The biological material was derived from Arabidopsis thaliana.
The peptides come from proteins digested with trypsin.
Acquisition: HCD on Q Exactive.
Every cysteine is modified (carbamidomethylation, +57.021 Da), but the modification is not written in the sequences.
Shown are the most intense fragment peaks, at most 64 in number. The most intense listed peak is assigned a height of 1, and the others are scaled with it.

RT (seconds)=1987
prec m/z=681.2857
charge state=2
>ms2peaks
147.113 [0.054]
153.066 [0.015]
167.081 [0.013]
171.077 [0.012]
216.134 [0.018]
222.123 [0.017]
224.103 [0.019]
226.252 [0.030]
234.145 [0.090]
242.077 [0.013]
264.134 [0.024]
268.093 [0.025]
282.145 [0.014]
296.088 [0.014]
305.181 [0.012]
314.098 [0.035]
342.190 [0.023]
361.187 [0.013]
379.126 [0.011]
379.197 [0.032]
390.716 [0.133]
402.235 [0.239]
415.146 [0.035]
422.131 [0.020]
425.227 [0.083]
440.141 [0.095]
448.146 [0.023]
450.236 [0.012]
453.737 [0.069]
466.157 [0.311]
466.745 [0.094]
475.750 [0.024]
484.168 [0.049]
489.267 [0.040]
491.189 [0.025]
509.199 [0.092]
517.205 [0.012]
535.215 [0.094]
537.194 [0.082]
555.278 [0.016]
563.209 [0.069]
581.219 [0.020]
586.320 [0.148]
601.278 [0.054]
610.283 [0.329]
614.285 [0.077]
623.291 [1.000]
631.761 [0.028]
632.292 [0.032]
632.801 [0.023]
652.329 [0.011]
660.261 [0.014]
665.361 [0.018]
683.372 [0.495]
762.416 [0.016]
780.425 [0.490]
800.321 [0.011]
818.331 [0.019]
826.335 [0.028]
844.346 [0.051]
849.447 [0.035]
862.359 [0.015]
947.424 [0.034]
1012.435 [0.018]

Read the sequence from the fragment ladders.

Neutral precursor mass: 1360.557 Da, from m/z 681.2857 at charge 2+.

y-ion series, C-terminus onward, starting at 19.018 (water plus a proton):
y1 147.113: +128.095 = K
y2 234.145: +87.032 = S
y3 305.181: +71.036 = A
y4 402.235: +97.054 = P
y5 489.267: +87.032 = S
y6 586.320: +97.053 = P
y7 683.372: +97.052 = P
y8 780.425: +97.053 = P
y9 947.424: +166.999 = S(+79.97)
Last y ion to whole peptide (MH+): 414.14 = a stretch of undetermined residues

b series | from N-terminus | start H+ (1.007):
b? 314.098: +313.091 = a stretch of undetermined residues
b? 415.146: +101.048 = T

Result: [313.091]TS(ph)PPPSPASK, incomplete where a mass is shown.

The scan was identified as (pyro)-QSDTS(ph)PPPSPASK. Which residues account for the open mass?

(pyro)-QSD accounts for the 313.091 gap (calc. 313.091).
Whole peptide: calculated 1360.555 Da, measured 1360.557.

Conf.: almost certain
Peak labels: 683.372 is y7 | 780.425 is y8 | 402.235 is y4 | 586.320 is y6 | 390.716 is y8++ | 234.145 is y2 | 425.227 is y9-H3PO4++ | 147.113 is y1 | 484.168 is b5-H3PO4 | 489.267 is y5 | 415.146 is b4 | 849.447 is y9-H3PO4 | 314.098 is b3 | 947.424 is y9 | 632.292 is p-H3PO4++ | 379.197 is int PPPS | 264.134 is int PPS-H2O | 475.750 is y10-H3PO4++ | 342.190 is y7++ | 581.219 is b6-H3PO4 | 665.361 is y7-H2O | 216.134 is y2-H2O | 762.416 is y8-H2O | 862.359 is b9-H3PO4 | 282.145 is int PPS | 296.088 is b3-H2O | 305.181 is y3 | 171.077 is a2 | 450.236 is int PPSPA